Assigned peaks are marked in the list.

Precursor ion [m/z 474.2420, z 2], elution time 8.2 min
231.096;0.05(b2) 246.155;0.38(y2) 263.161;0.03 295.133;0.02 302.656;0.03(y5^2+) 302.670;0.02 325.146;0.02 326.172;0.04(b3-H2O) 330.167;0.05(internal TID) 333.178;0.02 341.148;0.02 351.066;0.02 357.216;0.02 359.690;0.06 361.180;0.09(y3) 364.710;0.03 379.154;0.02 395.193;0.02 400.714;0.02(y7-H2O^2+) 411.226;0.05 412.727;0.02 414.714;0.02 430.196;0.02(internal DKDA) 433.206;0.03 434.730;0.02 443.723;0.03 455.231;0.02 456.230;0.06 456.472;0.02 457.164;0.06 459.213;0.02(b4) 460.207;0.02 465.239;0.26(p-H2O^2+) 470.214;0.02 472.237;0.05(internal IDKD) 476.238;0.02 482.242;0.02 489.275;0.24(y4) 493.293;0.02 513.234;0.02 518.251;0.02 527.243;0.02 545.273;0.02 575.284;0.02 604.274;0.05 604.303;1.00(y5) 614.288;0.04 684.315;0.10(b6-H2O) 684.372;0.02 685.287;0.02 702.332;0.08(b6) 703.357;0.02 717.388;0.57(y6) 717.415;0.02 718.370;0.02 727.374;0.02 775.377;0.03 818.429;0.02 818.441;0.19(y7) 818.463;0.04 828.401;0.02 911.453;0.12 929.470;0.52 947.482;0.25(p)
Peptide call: ETIDKDAR 99%
Modifications: none; Formula: C38H66N12O16; Monoisotopic mass: 946.4720 Da; Share of listed intensity explained: 66%; Bonds covered: 6 of 7; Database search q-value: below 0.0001; Organism: Caulobacter vibrioides; Measured neutral mass: 946.469 Da; Residues whose order the peaks leave open: A7-R8

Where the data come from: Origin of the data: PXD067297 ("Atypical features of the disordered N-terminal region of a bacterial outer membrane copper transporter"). The origin of the sample is Caulobacter vibrioides NA1000. Sample details: strain: NA1000; medium: PYE. Proteolysis: trypsin. Instrument: timsTOF Pro.